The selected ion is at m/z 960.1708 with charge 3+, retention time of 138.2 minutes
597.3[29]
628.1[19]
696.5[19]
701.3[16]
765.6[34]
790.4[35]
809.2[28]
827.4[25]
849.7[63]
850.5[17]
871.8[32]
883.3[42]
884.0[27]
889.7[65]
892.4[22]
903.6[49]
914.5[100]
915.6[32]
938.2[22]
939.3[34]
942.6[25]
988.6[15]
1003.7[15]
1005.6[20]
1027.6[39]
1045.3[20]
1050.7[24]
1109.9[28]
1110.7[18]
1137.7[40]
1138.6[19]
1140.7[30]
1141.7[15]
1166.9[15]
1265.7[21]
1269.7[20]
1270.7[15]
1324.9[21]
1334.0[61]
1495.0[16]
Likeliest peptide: IVPKDERDALVTEFQSFLENTATVR (confidence 0.45) or LVPKDERDALVTEFQSFLENTATVR (confidence 0.45)
These differ only by I and L, which have the same mass.
Measured neutral mass: 2877.491 Da
Marked peaks (best match): y23³⁺ (889.7); y23²⁺ (1334.0); y8 (903.6); b10 or y10 (1137.7); y7 (790.4); y15²⁺ or b15²⁺ (871.8); b19²⁺ (1109.9); y9 (1050.7); y23-H2O²⁺ (1324.9); y11 (1265.7); b18²⁺ (1045.3); b20²⁺ (1166.9); b17²⁺ (988.6)

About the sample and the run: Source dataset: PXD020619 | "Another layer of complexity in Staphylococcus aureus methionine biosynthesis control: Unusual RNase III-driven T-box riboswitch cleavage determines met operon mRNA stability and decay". Taxon: Staphylococcus aureus subsp. aureus str. Newman. Sample conditions: strain: Newman; material: cells; medium: chemically defined medium without methionine; treatment: methionine addition after methionine deprivation; dose: 10 mM methionine; time: 240 min after methionine addition; method: Orbitrap Elite, label-free. For digestion, trypsin was used. Fragmentation technique: CID. Low-resolution MS/MS; allow 0.5 m/z on fragment masses.